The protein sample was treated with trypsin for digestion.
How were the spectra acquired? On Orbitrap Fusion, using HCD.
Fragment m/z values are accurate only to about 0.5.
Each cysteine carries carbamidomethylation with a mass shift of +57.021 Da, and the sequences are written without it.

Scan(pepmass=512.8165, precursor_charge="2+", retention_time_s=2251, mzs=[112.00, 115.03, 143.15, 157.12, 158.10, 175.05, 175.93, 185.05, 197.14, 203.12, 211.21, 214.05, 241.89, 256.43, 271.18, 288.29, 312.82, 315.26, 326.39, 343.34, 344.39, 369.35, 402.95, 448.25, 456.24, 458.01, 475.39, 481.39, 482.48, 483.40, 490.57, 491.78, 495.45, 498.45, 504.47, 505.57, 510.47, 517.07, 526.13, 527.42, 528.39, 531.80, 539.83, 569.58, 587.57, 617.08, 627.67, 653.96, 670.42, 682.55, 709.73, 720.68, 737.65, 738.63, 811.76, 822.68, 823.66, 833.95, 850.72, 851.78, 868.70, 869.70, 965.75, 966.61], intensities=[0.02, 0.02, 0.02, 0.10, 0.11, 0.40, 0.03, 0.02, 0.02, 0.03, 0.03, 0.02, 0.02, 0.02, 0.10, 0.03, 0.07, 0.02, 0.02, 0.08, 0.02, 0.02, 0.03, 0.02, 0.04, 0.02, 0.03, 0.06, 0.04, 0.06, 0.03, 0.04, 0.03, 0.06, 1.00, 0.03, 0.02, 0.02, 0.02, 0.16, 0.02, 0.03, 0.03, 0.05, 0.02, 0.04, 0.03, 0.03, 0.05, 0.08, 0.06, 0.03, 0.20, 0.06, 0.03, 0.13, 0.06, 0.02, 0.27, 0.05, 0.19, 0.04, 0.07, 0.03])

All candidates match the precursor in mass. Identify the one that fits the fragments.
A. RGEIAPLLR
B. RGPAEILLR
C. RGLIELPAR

RGEIAPLLR, choice A. Compare the matched b and y ions: 15 for A, 10 for B and 9 for C.

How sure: 99%
Interpreted peaks:
y(1)+: 175.05
b(8)+: 850.72
b(7)+: 737.65
y(8)+: 868.70
b(5)+: 527.42
a(8)+: 822.68
y(1)-NH3+: 158.10
y(2)-NH3+: 271.18
y(1)-H2O+: 157.12
b(3)+: 343.34
y(6)+: 682.55
y(4)+: 498.45
b(7)+ 13C: 738.63
y(5)+: 569.58
y(8)+ 13C: 869.70
y(2)+: 288.29
b(7)-NH3+: 720.68
y(7)+: 811.76
b(5)-NH3+: 510.47
a(3)+: 315.26
b(2)-NH3+: 197.14
b(5)+ 13C: 528.39
b(3)-NH3+: 326.39